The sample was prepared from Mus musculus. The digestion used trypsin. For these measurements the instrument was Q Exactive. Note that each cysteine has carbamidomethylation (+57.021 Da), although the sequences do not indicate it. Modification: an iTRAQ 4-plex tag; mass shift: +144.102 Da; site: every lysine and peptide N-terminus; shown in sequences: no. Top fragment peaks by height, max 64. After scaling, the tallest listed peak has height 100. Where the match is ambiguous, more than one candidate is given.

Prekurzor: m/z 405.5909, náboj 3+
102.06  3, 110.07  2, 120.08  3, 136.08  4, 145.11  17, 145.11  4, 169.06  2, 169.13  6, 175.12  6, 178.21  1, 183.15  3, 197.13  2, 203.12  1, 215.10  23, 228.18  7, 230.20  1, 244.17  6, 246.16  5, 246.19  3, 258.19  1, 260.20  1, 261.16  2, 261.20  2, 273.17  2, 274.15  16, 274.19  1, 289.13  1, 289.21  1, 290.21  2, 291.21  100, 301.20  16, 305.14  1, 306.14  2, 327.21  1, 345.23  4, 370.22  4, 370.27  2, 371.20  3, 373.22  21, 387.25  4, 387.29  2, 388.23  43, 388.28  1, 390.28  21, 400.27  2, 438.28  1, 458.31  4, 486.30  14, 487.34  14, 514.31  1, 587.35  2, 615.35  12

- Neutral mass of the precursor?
  Subtract 1.00728 from the m/z and multiply the result by 3: 1213.751 Da.

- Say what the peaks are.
  immonium E = 102.06, cleaved tag = 145.11, int. PV-CO = 169.13, int. PV = 197.13, y3 2+ = 244.17, a1 = 246.16, b1 = 274.15, y1-NH3 = 274.19, y1 = 291.21, a2 = 345.23, b2 = 373.22, y2 = 390.28, a3 = 458.31, b3 = 486.30, y3 = 487.34, a4 = 587.35, b4 = 615.35

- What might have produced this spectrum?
  EVIELPVK 99%